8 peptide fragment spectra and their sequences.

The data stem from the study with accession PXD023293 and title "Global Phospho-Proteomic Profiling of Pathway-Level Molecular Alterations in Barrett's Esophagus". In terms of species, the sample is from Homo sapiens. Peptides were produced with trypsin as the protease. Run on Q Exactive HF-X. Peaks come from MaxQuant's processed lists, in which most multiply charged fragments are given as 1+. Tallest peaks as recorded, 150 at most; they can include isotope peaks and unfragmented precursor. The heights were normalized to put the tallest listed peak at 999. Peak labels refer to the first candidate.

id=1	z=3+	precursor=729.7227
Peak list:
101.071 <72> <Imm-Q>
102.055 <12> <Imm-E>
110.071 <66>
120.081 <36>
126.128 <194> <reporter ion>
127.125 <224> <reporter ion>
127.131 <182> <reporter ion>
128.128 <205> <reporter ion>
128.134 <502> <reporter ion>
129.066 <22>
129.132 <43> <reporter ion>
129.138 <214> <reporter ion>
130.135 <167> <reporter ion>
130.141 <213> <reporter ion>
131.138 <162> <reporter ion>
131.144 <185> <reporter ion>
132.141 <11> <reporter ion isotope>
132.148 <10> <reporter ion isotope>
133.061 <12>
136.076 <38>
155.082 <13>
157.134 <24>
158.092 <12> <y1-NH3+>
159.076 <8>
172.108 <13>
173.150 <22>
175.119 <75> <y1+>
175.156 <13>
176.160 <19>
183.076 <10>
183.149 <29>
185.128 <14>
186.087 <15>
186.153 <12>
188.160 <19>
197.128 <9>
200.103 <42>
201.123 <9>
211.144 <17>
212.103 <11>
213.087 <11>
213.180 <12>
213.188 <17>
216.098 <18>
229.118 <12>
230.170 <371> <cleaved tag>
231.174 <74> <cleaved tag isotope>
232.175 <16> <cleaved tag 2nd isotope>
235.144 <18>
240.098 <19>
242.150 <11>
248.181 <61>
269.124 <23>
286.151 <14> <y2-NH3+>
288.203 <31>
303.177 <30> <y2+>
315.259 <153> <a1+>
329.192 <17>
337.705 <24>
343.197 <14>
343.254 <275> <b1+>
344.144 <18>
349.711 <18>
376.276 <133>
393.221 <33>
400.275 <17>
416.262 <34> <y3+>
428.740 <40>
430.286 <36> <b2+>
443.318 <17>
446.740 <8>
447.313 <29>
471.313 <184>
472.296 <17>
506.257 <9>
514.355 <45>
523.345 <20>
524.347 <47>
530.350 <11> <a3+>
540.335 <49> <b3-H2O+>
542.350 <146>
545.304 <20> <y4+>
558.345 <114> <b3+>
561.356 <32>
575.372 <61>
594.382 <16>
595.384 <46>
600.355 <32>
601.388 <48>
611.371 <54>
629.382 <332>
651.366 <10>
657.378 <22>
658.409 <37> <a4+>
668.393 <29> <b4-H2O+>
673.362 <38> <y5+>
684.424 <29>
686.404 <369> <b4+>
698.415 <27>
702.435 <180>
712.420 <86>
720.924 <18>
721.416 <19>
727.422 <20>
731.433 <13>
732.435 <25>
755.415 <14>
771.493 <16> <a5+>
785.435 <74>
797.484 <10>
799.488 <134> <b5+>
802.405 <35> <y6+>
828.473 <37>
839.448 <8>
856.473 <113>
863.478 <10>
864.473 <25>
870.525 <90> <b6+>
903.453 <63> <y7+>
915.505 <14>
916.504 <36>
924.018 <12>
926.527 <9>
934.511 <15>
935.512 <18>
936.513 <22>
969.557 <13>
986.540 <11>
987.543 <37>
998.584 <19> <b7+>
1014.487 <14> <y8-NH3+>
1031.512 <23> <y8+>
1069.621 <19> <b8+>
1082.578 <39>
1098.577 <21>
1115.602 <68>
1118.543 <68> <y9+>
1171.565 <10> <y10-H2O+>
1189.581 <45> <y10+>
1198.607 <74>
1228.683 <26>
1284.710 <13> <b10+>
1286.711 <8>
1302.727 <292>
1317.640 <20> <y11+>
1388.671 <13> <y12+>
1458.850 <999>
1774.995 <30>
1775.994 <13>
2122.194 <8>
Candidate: (tmt)-LSQQLAQASQTEQELQR
Confidence: near certain, 99%
Could also be: none in contention
Elemental formula: C88[13C]4H156N27[15N]O33
Order taken from the database: none

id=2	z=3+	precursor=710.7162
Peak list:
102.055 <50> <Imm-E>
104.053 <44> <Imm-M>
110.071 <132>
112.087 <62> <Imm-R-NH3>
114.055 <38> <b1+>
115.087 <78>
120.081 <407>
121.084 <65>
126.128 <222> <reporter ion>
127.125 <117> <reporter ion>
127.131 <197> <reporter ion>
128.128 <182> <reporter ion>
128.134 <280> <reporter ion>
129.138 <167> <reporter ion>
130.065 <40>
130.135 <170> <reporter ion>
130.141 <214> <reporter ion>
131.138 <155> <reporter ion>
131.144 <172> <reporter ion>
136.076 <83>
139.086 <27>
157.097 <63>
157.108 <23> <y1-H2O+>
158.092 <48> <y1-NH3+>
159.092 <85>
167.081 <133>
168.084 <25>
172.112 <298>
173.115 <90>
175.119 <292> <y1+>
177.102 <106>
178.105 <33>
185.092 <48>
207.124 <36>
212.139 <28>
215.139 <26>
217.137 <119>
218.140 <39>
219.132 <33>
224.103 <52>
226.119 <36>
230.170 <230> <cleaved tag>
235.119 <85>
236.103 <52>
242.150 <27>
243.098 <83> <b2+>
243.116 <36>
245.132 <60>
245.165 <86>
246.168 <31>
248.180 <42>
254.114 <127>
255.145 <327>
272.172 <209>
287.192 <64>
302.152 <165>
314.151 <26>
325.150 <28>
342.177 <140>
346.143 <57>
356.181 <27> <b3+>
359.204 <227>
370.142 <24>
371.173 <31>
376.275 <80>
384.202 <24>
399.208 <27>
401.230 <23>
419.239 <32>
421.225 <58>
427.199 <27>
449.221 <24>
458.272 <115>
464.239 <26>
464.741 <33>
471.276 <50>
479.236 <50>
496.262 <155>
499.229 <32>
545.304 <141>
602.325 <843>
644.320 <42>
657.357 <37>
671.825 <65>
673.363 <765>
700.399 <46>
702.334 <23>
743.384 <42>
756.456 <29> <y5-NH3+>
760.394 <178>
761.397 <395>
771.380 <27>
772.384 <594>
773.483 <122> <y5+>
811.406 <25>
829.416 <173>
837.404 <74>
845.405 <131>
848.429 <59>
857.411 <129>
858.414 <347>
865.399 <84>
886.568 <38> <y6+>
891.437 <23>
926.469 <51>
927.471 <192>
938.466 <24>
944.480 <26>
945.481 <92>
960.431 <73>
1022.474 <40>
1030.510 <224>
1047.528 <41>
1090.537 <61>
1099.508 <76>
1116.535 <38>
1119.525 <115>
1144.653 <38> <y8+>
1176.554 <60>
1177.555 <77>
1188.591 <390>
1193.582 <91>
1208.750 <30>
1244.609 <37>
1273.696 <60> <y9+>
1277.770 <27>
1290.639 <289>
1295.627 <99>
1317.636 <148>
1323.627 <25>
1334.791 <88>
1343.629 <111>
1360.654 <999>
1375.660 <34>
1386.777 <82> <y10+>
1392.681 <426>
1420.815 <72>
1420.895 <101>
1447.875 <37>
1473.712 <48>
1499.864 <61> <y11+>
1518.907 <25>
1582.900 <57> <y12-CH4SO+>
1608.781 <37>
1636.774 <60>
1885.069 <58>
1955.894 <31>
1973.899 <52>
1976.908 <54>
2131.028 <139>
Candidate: (ac)-AELQM(ox)LLEEEIPSGK(tmt)R
Confidence: very likely, 90%
Could also be: none in contention
Elemental formula: C89[13C]4H157N22[15N]O31S
Order taken from the database: Q4-M5, P12-K15

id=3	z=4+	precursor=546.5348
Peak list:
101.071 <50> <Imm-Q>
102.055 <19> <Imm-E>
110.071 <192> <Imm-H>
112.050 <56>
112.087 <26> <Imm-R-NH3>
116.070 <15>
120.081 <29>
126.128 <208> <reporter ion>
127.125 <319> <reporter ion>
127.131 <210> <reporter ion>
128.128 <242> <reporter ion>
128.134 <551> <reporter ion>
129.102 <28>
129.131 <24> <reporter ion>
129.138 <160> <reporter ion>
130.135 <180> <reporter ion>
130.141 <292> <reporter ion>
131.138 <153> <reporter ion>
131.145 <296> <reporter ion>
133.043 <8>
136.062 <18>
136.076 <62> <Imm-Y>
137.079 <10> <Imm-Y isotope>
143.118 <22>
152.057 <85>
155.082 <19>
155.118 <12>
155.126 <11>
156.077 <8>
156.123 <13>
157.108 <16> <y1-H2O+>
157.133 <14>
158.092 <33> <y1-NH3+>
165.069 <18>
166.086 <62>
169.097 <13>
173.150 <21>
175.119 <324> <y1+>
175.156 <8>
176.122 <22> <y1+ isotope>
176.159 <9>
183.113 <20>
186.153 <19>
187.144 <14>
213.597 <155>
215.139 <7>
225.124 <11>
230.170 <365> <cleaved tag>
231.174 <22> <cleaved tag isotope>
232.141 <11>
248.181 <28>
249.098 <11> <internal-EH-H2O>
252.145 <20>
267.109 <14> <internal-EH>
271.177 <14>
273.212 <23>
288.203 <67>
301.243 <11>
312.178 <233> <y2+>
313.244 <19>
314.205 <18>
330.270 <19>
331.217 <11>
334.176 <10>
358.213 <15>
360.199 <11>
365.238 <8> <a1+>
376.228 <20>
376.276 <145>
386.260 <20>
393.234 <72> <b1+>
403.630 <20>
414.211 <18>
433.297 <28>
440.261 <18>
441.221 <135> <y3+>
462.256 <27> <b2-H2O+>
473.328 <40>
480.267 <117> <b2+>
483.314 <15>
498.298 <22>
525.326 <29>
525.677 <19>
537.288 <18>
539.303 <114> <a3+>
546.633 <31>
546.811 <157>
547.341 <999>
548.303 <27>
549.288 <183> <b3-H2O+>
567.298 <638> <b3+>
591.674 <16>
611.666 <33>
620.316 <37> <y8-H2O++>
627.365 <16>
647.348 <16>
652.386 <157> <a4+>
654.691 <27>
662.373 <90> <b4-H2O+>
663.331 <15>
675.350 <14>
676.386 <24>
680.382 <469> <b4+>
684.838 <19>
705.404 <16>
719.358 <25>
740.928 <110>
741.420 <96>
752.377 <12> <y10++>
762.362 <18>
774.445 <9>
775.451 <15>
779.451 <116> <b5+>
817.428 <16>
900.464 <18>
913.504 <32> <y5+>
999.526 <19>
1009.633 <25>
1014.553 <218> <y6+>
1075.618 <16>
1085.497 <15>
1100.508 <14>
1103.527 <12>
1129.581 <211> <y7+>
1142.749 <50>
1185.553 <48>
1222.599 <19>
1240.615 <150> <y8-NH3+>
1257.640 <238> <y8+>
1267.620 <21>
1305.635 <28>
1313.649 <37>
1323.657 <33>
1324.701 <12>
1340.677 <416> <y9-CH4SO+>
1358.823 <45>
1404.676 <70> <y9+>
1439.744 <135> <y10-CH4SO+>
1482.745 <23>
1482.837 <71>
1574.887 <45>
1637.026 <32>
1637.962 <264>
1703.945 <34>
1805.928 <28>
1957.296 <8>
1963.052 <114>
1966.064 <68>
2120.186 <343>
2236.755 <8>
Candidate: (tmt)-YSSIVM(ox)QDTK(tmt)DEHR
Confidence: near certain, 99%
Could also be: none in contention
Elemental formula: C87[13C]8H153N23[15N]2O31S
Order taken from the database: K10-D11

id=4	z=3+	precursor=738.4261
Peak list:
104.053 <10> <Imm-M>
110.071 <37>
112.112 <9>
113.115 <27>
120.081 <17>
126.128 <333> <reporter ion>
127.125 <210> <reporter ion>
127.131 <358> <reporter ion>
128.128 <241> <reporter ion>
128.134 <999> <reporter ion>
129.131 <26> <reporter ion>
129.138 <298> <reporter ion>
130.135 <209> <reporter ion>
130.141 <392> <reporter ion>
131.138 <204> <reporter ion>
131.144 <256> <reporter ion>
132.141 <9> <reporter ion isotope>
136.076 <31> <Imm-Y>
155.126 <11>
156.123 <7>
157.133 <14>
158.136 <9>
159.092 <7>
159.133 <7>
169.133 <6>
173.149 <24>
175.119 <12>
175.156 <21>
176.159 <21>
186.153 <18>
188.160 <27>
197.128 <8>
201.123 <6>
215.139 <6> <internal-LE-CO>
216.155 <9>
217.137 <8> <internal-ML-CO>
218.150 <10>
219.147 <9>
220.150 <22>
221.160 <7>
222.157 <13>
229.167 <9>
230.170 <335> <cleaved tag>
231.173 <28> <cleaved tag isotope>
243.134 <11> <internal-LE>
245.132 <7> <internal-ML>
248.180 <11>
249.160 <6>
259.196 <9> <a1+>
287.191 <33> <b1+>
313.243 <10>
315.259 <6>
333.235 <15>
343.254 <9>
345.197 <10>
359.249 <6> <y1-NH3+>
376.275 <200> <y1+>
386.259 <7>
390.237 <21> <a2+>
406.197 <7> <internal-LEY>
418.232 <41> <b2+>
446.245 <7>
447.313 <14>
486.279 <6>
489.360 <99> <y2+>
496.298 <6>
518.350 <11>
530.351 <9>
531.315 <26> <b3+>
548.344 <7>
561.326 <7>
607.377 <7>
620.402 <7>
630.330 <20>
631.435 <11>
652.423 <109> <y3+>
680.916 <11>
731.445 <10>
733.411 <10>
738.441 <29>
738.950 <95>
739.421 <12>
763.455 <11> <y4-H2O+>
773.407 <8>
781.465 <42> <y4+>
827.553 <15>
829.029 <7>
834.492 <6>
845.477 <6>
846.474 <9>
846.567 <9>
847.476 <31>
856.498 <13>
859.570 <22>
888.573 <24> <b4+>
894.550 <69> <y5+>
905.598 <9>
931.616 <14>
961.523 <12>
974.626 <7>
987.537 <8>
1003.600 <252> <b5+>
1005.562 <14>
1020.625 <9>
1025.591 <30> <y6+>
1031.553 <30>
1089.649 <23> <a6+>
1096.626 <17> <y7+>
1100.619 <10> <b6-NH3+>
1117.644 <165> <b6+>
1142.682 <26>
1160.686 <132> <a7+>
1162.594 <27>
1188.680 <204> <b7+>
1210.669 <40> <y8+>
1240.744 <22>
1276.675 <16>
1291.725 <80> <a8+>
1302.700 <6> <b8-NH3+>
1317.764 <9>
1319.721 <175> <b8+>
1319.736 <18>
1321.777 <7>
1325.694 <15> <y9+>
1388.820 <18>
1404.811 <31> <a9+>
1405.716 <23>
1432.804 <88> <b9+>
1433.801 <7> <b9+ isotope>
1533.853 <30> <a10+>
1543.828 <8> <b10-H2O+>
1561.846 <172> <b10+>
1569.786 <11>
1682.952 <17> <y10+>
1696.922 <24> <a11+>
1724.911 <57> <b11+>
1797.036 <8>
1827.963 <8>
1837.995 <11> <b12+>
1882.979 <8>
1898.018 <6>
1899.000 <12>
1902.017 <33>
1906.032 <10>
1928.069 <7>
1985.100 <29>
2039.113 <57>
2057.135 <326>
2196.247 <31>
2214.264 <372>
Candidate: (tmt)-GMLK(tmt)DNAMLEYLK(tmt)
Confidence: near certain, 99%
Could also be: none in contention
Elemental formula: C91[13C]12H172N19[15N]3O26S2
Order taken from the database: none

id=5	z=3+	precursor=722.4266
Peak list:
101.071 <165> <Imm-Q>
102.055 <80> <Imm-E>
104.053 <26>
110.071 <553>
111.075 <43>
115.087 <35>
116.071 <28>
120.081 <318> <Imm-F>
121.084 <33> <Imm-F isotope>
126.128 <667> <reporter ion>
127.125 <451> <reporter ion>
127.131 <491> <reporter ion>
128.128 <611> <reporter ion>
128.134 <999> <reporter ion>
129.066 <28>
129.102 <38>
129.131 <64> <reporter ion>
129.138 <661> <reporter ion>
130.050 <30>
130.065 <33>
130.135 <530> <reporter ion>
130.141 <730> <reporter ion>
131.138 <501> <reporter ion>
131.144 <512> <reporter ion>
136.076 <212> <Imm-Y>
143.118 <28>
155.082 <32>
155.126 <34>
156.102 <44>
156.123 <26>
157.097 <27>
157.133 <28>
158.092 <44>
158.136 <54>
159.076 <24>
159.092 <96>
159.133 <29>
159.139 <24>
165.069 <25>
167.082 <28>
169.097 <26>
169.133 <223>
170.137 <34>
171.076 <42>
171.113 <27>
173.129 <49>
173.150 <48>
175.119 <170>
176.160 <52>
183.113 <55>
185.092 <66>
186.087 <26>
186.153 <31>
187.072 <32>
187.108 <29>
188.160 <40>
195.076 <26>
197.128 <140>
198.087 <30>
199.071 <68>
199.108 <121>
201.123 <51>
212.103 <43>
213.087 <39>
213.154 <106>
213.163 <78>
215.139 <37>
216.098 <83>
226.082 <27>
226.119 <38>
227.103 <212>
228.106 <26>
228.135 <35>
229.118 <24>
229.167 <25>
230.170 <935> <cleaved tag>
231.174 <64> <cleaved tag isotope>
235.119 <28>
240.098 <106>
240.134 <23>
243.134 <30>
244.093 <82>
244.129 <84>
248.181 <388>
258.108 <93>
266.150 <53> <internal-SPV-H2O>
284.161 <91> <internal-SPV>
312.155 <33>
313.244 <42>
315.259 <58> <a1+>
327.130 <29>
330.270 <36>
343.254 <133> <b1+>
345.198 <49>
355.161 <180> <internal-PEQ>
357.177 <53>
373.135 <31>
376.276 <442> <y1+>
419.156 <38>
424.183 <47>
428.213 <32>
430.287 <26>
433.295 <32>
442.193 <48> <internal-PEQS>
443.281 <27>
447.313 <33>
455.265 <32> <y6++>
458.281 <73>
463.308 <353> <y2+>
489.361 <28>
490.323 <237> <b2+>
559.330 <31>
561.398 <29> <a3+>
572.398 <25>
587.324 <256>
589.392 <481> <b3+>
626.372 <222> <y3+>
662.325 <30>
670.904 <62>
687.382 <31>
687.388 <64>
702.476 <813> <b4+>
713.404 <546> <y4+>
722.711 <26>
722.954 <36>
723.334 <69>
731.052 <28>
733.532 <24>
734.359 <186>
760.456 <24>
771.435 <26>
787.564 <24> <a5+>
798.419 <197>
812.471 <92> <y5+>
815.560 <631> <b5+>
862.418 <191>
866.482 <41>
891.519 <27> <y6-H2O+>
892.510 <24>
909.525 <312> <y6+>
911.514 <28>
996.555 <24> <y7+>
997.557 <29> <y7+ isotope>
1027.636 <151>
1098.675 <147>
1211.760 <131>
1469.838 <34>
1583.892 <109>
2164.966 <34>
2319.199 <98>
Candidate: (tmt)-LFVLLPEQSPVSYSK(tmt)
Confidence: near certain, 99%
Could also be: none in contention
Elemental formula: C97[13C]8H167N19[15N]2O27
Order taken from the database: P6-Q8

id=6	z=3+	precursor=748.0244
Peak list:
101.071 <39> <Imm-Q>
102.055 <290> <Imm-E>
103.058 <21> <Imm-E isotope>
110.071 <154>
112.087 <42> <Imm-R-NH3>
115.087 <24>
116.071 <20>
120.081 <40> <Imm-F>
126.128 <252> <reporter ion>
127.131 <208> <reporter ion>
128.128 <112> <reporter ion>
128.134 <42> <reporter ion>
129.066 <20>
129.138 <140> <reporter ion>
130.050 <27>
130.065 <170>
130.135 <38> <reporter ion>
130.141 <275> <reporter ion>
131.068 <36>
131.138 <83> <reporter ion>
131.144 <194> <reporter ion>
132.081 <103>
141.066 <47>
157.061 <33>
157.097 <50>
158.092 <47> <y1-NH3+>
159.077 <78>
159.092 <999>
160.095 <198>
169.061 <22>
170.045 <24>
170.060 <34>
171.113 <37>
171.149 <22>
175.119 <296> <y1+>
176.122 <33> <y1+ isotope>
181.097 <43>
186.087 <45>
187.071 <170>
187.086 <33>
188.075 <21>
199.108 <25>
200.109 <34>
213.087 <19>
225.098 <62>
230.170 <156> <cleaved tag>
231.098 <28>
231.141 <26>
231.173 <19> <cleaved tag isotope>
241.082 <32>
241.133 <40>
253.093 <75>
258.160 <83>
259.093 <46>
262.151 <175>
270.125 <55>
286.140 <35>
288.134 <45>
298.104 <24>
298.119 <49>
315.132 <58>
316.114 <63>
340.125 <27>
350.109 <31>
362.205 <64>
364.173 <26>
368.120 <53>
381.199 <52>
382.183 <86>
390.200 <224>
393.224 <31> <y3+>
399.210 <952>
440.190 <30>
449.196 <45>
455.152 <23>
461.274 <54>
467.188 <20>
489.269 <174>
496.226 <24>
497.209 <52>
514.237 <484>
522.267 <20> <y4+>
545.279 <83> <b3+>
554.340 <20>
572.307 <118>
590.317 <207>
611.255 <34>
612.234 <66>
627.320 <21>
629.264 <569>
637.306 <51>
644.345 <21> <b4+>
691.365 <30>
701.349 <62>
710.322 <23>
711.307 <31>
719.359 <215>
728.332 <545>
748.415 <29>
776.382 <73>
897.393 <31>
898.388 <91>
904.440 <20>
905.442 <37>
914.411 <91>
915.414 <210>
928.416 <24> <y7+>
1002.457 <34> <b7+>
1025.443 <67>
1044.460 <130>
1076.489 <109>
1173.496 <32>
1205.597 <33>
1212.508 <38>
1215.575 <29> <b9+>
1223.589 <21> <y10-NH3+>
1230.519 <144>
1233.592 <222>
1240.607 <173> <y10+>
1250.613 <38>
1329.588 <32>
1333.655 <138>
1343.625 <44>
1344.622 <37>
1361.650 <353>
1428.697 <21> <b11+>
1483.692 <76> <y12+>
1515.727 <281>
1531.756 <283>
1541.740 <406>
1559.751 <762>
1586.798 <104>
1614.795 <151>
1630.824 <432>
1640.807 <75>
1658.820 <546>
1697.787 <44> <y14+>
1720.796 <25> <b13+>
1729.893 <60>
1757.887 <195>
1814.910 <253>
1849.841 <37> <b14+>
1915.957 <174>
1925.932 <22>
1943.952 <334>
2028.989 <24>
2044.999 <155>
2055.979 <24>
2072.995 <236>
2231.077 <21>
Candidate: (tmt)-EADVDQDGRVNYEEFAR
Confidence: very likely, 90%
Could also be: none in contention
Elemental formula: C92[13C]4H145N26[15N]O35
Order taken from the database: E1-D3, Q6-D7, G8-R9, Y12-E13, F15-A16

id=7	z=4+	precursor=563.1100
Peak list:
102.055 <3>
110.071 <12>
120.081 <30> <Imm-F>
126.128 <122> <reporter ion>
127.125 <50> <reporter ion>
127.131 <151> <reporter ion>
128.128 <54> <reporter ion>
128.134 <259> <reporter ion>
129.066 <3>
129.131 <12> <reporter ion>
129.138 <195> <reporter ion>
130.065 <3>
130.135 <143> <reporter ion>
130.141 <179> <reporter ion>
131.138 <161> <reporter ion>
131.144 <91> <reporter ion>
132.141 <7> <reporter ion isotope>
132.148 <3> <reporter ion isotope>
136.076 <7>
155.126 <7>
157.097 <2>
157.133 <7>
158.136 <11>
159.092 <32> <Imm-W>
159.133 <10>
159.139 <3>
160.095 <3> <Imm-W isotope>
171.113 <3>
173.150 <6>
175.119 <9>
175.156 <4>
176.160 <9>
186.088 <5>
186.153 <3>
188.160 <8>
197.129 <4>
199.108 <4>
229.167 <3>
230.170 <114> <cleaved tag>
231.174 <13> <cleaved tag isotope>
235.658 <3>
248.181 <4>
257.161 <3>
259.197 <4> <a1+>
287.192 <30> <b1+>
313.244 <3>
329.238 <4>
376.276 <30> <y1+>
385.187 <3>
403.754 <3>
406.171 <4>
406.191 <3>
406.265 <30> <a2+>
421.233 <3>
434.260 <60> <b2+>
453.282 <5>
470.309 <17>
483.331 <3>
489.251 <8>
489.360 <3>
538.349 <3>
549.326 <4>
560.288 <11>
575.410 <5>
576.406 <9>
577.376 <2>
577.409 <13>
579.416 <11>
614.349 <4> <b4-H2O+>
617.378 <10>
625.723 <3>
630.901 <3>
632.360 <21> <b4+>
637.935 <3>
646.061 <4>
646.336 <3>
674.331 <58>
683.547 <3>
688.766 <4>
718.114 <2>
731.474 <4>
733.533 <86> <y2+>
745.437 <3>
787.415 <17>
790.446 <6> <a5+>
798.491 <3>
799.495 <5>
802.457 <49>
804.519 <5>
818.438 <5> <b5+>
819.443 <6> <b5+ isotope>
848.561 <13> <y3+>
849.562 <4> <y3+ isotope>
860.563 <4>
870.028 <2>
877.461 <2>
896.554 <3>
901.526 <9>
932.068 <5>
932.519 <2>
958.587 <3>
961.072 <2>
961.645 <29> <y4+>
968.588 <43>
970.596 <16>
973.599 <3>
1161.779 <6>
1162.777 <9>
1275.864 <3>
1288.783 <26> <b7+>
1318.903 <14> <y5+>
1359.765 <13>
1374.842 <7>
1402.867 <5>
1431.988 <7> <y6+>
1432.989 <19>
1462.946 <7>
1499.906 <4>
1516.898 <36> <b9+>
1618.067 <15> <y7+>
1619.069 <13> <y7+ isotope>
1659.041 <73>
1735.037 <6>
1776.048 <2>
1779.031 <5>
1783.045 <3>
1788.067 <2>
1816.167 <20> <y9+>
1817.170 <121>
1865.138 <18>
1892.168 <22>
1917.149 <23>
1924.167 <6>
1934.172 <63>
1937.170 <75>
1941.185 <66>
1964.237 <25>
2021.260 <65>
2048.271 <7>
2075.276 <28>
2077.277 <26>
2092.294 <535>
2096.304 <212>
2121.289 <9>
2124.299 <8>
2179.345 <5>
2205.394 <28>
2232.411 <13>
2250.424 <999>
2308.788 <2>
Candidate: (tmt)-GFPTWLK(tmt)LDK(tmt)K(tmt)
Confidence: very likely, 90%
Could also be: none in contention
Elemental formula: C97[13C]16H181N19[15N]4O23
Order taken from the database: P3-T4

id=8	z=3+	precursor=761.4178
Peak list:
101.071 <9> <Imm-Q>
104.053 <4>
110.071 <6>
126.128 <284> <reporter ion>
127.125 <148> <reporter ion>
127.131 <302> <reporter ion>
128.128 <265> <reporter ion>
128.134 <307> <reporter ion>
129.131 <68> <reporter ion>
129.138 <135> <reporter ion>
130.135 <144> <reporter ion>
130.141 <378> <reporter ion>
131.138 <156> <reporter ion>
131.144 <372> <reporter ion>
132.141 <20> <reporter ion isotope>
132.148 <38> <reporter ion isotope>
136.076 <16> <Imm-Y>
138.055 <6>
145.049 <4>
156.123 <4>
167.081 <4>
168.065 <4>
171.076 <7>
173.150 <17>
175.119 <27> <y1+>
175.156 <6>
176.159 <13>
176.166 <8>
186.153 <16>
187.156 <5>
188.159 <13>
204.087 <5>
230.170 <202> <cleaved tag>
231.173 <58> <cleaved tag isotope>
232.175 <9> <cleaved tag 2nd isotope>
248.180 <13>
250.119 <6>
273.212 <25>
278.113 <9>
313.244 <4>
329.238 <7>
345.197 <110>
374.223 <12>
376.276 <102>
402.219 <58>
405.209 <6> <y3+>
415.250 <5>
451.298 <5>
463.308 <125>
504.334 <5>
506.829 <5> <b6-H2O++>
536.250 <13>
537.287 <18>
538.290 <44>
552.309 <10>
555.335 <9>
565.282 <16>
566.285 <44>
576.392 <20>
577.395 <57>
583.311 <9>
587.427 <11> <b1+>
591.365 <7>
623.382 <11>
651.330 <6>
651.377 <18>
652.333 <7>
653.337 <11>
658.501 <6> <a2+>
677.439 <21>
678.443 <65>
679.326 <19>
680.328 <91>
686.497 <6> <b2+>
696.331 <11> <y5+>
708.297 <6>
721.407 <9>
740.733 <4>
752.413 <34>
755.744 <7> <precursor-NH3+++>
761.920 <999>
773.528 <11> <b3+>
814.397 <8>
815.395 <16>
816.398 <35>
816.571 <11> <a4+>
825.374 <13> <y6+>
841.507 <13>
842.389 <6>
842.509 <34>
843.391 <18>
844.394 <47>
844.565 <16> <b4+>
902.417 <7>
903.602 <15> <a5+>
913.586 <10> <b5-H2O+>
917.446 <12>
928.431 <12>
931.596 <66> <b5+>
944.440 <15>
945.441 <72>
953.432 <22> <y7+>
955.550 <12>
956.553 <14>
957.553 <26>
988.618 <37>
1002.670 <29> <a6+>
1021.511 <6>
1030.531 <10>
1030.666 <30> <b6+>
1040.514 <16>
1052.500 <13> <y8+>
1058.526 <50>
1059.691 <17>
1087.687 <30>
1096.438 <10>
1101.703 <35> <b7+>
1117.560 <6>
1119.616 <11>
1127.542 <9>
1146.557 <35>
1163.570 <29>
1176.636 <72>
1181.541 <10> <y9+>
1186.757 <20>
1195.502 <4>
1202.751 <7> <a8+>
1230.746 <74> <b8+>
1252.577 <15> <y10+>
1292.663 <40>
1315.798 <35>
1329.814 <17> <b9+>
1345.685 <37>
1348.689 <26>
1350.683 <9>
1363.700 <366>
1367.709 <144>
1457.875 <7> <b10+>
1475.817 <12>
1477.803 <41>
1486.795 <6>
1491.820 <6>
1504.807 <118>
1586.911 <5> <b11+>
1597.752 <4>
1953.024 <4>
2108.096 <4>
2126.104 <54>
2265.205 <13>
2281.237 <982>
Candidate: (tmt)-K(tmt)VSASVAEVQEQYTER
Confidence: very likely, 90%
Could also be: none in contention
Elemental formula: C93[13C]8H166N24[15N]2O33
Order taken from the database: Q12-Y13, T14-E15